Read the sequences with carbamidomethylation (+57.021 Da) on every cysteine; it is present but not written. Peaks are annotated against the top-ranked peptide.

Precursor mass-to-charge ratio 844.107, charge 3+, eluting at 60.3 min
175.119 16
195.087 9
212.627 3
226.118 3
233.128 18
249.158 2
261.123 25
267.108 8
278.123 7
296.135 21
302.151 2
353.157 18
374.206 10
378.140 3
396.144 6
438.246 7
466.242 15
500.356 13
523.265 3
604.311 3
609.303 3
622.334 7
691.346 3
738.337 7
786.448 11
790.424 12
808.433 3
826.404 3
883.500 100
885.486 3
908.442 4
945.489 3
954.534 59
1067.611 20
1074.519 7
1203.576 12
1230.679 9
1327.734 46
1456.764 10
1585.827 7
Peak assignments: 175.119 y1; 500.356 y4; 786.448 y7; 883.500 y8; 954.534 y9; 1067.611 y10; 1230.679 y11; 1327.734 y12; 1456.764 y13; 1585.827 y14; 296.135 b3; 353.157 b4; 466.242 b5; 523.265 b6; 622.334 b7; 808.433 b9; 945.489 b10; 1203.576 b12; 278.123 b3-H2O; 691.346 b8-H2O; 790.424 b9-H2O; 438.246 a5; 195.087 internal GH; 226.118 internal APG; 233.128 internal PY-CO; 261.123 internal PY; 267.108 internal HE; 374.206 internal PYI
Best candidate: TGHGIGVSVHEEPYIAPGNDLVLR
Estimated confidence: very high
Next best: n/a
Matched intensity: 91%

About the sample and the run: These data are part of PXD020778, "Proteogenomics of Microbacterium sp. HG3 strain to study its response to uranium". Sample from Microbacterium sp. Sample conditions: strain: HG3. Enzyme used for proteolysis: trypsin. The experiment used Q Exactive HF as its mass spectrometer.